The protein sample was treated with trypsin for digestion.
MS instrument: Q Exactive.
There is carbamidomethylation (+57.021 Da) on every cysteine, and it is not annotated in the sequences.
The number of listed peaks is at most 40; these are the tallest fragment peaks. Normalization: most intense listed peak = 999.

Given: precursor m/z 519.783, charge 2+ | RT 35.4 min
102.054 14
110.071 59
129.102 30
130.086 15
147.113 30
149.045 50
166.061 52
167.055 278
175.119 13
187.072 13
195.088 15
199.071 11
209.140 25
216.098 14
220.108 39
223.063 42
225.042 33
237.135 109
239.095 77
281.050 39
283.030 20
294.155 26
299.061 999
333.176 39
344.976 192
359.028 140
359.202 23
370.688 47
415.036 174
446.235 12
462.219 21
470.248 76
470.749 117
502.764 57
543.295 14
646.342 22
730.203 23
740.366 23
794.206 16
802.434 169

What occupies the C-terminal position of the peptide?
Lysine, written K.

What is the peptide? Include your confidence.
VHGVAIEGEK (near certain, 99%)

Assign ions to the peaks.
147.11 = y1; 333.18 = y3; 462.22 = y4; 646.34 = y6; 802.43 = y8; 470.25 = y9²⁺; 237.14 = b2; 294.16 = b3; 129.10 = y1-H2O; 130.09 = y1-NH3; 209.14 = a2; 102.05 = Imm-E; 110.07 = Imm-H

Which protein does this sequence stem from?
MIP22547p1 (Ccy-RA, A0A0D4RRR4), residues 755 to 764; number of other genes with the same peptide: 1.